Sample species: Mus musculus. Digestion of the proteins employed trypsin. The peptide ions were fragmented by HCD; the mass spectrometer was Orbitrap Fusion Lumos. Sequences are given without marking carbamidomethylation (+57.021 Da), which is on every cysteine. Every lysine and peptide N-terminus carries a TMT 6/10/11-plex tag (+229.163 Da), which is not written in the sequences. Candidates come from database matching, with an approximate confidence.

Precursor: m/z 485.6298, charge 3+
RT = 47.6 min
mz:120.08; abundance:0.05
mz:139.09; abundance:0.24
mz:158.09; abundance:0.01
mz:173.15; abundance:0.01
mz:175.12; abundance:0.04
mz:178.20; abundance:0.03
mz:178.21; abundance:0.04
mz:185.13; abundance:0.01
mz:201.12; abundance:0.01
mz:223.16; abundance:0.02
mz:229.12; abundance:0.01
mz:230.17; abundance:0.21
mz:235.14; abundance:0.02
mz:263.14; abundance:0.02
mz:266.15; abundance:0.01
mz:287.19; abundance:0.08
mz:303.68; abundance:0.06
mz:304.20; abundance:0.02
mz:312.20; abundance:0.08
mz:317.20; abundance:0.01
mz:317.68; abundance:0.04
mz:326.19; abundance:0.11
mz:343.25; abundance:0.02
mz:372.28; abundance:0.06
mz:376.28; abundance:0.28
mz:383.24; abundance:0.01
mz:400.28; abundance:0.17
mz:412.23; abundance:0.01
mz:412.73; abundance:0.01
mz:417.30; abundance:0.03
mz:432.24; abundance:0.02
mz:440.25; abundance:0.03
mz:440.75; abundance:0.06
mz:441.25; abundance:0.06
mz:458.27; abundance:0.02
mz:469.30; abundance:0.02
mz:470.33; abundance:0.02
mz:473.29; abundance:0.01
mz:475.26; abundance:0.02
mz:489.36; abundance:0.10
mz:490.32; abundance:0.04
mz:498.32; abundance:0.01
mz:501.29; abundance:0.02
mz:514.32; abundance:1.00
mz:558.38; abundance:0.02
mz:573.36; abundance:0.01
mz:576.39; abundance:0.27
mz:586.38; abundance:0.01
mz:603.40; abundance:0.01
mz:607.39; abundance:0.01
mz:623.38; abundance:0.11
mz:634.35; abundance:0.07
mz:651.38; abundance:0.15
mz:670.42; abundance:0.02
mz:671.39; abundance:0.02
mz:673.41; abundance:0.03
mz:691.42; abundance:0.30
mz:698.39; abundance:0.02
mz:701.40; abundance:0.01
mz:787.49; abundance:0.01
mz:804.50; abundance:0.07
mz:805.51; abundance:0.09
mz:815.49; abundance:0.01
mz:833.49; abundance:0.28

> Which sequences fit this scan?
GLNHLDSLK, probability 0.99

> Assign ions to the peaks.
201.12 → internal SL
229.12 → internal LD
230.17 → tag ion
287.19 → b1+
317.68 → b4-NH3++
326.19 → b4++
372.28 → a2+
376.28 → y1+
400.28 → b2+
440.25 → b6++
489.36 → y2+
514.32 → b3+
558.38 → y3-H2O+
576.39 → y3+
623.38 → a4+
634.35 → b4-NH3+
651.38 → b4+
673.41 → y4-H2O+
691.42 → y4+
804.50 → y5+

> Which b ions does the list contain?
b1, b2, b3, b4 and b6.

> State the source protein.
Hemoglobin subunit beta-1 (Hbb-b1, P02088), residues 75 to 83 (not unique: other genes encoding it, 3).